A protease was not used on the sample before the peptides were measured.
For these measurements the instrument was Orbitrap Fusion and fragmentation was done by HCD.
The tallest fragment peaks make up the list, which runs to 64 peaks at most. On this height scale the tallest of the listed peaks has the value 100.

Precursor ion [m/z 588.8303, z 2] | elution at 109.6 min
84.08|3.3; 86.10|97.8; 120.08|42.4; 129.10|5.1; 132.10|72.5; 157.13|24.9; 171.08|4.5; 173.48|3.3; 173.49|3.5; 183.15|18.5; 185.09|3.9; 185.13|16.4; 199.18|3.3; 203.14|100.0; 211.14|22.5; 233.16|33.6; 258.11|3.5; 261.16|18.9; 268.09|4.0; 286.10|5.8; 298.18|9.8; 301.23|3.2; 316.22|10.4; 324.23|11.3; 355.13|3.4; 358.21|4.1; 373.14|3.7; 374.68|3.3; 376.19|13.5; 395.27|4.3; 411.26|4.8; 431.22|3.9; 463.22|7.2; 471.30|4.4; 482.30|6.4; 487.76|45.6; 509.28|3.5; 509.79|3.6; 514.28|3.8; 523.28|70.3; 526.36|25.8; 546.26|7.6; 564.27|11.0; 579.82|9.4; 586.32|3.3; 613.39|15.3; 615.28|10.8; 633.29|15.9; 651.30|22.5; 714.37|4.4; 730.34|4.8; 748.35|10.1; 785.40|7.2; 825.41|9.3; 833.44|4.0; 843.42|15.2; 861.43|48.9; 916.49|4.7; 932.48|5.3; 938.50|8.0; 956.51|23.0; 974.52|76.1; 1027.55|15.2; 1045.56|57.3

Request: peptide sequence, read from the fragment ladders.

With a charge of 2+, the precursor at m/z 588.8303 amounts to 1175.646 Da as a neutral molecule.

The y ladder begins at 19.018 (water plus a proton) and is read from the C-terminus:
y1 132.10: +113.08 = L/I
y2 203.14: +71.04 = A
y3 316.22: +113.08 = L/I
y5 526.36: +210.14 = a gap that may be L/I + P (this step gives no order)
y6 613.39: +87.03 = S
y? 916.49: +303.10 = an open gap
Remainder from the last y ion to MH+: 260.16 = a gap that may be F + L/I (this step gives no order)

b series, read from the N-terminus, starting from a proton (1.007):
b2 261.16: +260.15 = a gap that may be F + L/I (this step gives no order)
b3 376.19: +115.03 = D
b4 463.22: +87.03 = S
b5 564.27: +101.05 = T
b6 651.30: +87.03 = S
b7 748.35: +97.05 = P
b8 861.43: +113.08 = L/I
b9 974.52: +113.09 = L/I
b10 1045.56: +71.04 = A
Spacing between the final b ion and MH+ minus water: 113.08 = L/I

From these steps alone: {260.15}DSTSPLLAL. Mass does not tell L from I, so L stands for either.

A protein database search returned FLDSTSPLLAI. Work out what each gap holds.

FL weighs 260.152, for the gap of 260.15.
The whole peptide comes to 1175.644 Da, against 1175.646 measured.

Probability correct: 0.99
Marked peaks: 203.14: y2 | 86.10: immonium L/I | 974.52: b9 | 132.10: y1 | 1045.56: b10 | 861.43: b8 | 120.08: immonium F | 233.16: a2 | 526.36: y5 | 956.51: b9-H2O | 211.14: int PL | 651.30: b6 | 261.16: b2 | 183.15: int PL-CO | 185.13: y2-H2O | 633.29: b6-H2O | 613.39: y6 | 843.42: b8-H2O | 1027.55: b10-H2O | 376.19: b3 | 324.23: int PLL | 564.27: b5 | 316.22: y3 | 748.35: b7 | 298.18: int SPL | 579.82: parent-H2O 2+ | 546.26: b5-H2O | 463.22: b4 | 730.34: b7-H2O | 411.26: int SPLL | 916.49: y9 | 395.27: int PLLA | 833.44: a8 | 185.09: int SP